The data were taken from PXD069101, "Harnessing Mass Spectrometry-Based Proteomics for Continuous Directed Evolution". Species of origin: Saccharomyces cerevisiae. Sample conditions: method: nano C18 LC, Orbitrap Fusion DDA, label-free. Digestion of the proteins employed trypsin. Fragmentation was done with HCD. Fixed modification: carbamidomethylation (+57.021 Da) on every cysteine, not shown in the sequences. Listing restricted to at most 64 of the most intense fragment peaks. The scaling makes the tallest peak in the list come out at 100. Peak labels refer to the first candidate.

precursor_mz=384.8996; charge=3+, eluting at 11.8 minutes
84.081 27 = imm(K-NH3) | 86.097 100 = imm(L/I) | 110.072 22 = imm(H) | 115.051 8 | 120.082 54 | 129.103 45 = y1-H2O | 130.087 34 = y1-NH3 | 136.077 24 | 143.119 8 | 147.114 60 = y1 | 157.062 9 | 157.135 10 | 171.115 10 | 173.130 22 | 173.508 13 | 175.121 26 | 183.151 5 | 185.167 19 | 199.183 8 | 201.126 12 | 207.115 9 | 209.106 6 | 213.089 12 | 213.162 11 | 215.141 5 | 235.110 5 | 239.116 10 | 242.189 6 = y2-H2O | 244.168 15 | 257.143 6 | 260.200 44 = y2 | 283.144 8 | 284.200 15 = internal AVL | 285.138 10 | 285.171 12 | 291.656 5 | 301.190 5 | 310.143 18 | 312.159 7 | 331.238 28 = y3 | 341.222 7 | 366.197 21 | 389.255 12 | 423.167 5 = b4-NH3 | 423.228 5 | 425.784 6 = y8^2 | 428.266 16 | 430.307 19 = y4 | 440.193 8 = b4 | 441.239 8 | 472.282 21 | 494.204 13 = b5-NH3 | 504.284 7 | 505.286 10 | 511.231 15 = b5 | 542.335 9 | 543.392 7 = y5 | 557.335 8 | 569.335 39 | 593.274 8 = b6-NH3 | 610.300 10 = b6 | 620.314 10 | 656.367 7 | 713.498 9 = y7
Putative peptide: SNTHAVLVALK, almost certain, 99%
Mods: none; Monoisotopic mass: 1151.6663 Da; Source protein: Proteasome subunit alpha type-6 (PRE5, P40302); Species: Saccharomyces cerevisiae; Order not fixed by the main ion series: S1-T3